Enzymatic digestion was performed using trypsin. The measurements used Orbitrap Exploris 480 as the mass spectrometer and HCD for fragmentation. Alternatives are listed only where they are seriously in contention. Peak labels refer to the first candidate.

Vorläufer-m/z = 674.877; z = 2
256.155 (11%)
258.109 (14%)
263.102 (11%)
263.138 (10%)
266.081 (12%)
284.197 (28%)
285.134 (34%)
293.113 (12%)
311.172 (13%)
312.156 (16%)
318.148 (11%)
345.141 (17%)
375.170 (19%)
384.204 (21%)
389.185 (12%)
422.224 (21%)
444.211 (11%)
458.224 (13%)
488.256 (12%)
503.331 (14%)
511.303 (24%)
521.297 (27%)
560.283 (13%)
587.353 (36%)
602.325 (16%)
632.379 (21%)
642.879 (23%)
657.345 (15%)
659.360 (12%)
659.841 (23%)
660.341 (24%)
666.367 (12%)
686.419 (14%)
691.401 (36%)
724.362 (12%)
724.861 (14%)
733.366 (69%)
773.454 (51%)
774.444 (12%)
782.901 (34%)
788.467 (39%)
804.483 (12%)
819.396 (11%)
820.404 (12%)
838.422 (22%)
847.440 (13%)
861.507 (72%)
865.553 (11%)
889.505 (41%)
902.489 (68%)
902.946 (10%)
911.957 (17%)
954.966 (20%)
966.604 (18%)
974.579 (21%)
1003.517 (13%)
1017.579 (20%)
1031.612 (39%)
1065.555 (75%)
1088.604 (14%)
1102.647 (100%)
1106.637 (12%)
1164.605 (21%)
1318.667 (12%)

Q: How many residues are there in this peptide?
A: The peptide is 13 residues long.

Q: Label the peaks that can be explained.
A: y(6)+ 587.353, y(7)+ +V 686.419, y(8)+ +S 773.454, y(9)+ +E 902.489, y(10)+ +Y 1065.555, y(11)+ +V 1164.605, b(3)+ +ALV 284.197, parent-NH3++ 666.367

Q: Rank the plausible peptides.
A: ALVYESVGAQLAK
Est. probability: 99%

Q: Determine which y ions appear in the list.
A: y6, y7, y8, y9, y10 and y11.